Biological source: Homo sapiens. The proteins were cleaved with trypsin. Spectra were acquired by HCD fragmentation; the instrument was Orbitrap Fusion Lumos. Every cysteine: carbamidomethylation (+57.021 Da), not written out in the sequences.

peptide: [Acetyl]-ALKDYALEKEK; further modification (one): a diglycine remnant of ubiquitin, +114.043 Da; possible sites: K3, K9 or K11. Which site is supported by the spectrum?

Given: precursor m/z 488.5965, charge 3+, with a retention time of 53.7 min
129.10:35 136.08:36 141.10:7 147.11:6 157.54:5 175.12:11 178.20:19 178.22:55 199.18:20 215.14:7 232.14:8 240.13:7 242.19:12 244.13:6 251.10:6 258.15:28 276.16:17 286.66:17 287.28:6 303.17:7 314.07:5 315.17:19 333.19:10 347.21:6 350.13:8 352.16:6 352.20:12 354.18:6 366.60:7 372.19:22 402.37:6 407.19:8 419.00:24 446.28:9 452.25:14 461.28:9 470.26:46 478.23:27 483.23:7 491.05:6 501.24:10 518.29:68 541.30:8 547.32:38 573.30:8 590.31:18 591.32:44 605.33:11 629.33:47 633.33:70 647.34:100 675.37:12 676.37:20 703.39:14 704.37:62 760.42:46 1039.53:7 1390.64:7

The site turns out to be K9: [Acetyl]-ALKDYALEK[GG]EK. Modification at K9 explains y1 at 147.11 and y2 at 276.16; modification at K11 does not. A modification at K9 accounts for y3 at 518.29, b5 at 633.33 and y4 at 647.34, whereas one at K3 does not.

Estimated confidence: very strong, 99%
Interpreted peaks:
129.10  y1-18
136.08  Imm-Y
147.11  y1
242.19  internal LK
244.13  internal KD
258.15  y2-18
276.16  y2
315.17  y4-18^2+
350.13  internal DYA
354.18  internal EK[GG]-18
372.19  internal EK[GG]
407.19  internal KDY
452.25  b4-18
470.26  b4
478.23  internal KDYA
518.29  y3
605.33  a5
629.33  y4-18
633.33  b5
647.34  y4
704.37  b6
760.42  y5